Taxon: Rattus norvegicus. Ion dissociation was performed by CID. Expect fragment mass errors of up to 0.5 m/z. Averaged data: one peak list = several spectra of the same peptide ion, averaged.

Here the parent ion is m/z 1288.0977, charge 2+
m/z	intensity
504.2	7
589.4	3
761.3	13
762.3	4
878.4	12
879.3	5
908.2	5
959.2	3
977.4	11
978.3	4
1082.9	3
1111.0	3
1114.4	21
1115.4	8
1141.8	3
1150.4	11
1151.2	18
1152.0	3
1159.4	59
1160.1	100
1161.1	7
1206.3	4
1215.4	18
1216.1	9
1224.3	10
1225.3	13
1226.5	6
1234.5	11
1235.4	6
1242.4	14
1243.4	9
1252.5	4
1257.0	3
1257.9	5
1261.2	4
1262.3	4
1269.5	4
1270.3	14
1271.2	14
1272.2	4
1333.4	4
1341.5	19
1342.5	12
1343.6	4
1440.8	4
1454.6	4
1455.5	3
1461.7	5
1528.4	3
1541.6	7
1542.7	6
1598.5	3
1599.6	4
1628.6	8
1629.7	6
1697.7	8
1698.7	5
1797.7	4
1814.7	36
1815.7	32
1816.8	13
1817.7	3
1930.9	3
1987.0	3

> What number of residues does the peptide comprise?
Length: 22 residues.

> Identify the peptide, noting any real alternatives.
KEPGAYDWSSIVQHVC(cam)ELEGDR (confidence 0.99)

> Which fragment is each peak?
  589.4 y5
  878.4 y7
  977.4 y8
  1114.4 y9
  1242.4 y10
  1341.5 y11
  1454.6 y12
  1541.6 y13
  1628.6 y14
  1814.7 y15
  1111.0 y19²⁺
  1159.4 y20²⁺
  761.3 b7
  1234.5 b11
  1333.4 b12
  1461.7 b13
  1598.5 b14
  1697.7 b15
  1987.0 b17
  959.2 y8-H2O
  1225.3 y10-NH3
  1797.7 y15-NH3
  1150.4 y20-H2O²⁺
  1224.3 y21²⁺ or y10-H2O
  762.3 b7+i
  879.3 y7+i
  978.3 y8+i
  1115.4 y9+i
  1226.5 y10-NH3+i
  1235.4 b11+i
  1243.4 y10+i
  1342.5 y11+i
  1455.5 y12+i
  1542.7 y13+i
  1599.6 b14+i
  1629.7 y14+i
  1698.7 b15+i
  1815.7 y15+i

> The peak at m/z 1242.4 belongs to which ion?
The ion observed at m/z 1242.4 is y10. It represents the last 10 residues (QHVCELEGDR), charge 1+.

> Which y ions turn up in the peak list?
y5, y7, y8, y9, y10, y11, y12, y13, y14, y15, y19 and y20.

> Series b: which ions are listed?
b7, b11, b12, b13, b14, b15 and b17.